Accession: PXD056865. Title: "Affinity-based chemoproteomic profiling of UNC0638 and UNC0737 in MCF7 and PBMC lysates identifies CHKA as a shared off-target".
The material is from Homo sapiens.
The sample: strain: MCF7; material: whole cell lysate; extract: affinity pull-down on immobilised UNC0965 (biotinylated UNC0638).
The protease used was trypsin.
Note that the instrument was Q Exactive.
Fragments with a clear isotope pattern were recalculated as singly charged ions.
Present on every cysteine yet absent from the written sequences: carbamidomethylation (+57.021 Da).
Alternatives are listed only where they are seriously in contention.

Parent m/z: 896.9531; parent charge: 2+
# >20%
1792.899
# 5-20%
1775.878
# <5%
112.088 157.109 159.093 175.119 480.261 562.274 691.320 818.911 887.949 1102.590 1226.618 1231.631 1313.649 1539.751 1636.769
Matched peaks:
m/z 175.119: y1 +R
m/z 562.274: y4 +WNS
m/z 691.320: y5 +E
m/z 1226.618: y10
m/z 1313.649: y11 +S
m/z 1539.751: y13 +PE
m/z 818.911: y14^2 +P
m/z 480.261: b4
m/z 1102.590: b10
m/z 1231.631: b11 +E
m/z 157.109: y1-18
m/z 887.949: prec-18^2
m/z 1792.899: prec
m/z 112.088: imm(R-17)
m/z 159.093: imm(W)
Sequence: RPPESPPIVEEWNSR (prob. 99%)
Modified residues: none | Formula: C79H121N23O25 | Monoisotopic mass: 1791.8904 Da | Explained intensity: 88% | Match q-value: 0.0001 | Neutral mass: 1791.892 Da